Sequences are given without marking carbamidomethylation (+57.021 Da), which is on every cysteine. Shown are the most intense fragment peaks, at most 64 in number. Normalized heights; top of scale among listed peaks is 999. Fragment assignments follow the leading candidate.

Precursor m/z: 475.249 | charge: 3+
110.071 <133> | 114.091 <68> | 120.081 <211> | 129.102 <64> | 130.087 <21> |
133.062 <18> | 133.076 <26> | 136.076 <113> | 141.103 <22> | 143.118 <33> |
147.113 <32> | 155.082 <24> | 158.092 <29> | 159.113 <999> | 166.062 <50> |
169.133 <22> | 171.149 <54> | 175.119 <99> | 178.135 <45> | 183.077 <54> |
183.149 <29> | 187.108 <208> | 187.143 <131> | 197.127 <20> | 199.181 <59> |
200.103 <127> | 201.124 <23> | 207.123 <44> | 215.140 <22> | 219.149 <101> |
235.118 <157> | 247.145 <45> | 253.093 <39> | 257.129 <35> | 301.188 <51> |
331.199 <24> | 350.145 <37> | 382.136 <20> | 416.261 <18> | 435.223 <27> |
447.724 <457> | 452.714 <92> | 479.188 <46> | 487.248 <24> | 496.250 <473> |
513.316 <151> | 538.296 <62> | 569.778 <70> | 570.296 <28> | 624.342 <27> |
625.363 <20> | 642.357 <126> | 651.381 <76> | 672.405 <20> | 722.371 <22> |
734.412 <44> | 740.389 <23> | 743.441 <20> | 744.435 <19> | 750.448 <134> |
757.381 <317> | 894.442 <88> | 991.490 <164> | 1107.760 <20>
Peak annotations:
- 110.07: imm. H
- 120.08: imm. F
- 158.09: y1-NH3
- 159.11: a2
- 175.12: y1
- 187.11: b2
- 207.12: internal PH-CO
- 219.15: internal VF-CO
- 235.12: internal PH
- 247.15: internal VF
- 253.09: internal HD
- 350.15: internal PHD
- 382.14: internal HDE
- 416.26: y4
- 447.72: y8^2
- 479.19: internal PHDE
- 487.25: y9-H2O^2
- 496.25: y9^2
- 513.32: y5
- 624.34: y6-H2O
- 642.36: y6
- 757.38: y7
- 894.44: y8
- 991.49: y9
Best hit: SVVFPHDEPLAGR
How sure: very high, 99%
Modified residues: none
Source protein: Sarcosine dehydrogenase, mitochondrial (SARDH, Q9UL12)
Observed mass: 1422.725 Da
Peptide ends: one end was not made by the enzyme
Residues the ladder does not order: S1-V2, V3-F4, L10-G12

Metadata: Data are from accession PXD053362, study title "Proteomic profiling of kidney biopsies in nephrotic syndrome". organism=Homo sapiens. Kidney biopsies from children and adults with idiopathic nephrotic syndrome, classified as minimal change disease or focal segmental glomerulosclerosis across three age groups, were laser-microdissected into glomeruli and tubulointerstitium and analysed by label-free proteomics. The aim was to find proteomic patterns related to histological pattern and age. The sample: material: laser-microdissected kidney biopsy tissue (FFPE); clinical group: idiopathic nephrotic syndrome. Protease used: trypsin. Acquired on Orbitrap Exploris 480 with HCD.